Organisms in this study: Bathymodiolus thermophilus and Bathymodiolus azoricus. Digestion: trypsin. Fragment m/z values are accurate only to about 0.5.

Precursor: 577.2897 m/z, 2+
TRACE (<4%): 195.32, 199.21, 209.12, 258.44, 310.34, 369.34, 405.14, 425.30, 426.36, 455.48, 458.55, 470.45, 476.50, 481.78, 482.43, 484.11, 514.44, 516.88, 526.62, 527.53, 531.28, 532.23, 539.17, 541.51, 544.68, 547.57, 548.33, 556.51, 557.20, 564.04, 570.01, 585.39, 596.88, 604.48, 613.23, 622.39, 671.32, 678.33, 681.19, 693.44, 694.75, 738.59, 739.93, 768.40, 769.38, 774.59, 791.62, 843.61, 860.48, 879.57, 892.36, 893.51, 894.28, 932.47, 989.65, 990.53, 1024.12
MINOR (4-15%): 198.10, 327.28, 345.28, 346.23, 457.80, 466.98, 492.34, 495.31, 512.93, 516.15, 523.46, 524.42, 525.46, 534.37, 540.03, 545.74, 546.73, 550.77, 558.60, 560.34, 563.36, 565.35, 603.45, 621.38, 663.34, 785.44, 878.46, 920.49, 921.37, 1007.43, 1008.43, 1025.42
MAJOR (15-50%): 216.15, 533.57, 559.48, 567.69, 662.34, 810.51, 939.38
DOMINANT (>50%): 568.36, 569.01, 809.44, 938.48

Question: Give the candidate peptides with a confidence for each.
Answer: SKEFEGTVEK, 99%

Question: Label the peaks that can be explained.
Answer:
198.10 → b2-H2O
216.15 → b2
327.28 → b3-H2O
345.28 → b3
492.34 → b4
533.57 → y5 or y9²⁺
568.36 → prec-H2O²⁺
621.38 → b5
622.39 → b5 M+1
662.34 → y6
663.34 → y6 M+1
678.33 → b6
809.44 → y7
810.51 → y7 M+1
860.48 → b8-H2O
878.46 → b8
879.57 → b8 M+1
920.49 → y8-H2O
938.48 → y8
939.38 → y8 M+1
1007.43 → b9
1008.43 → b9 M+1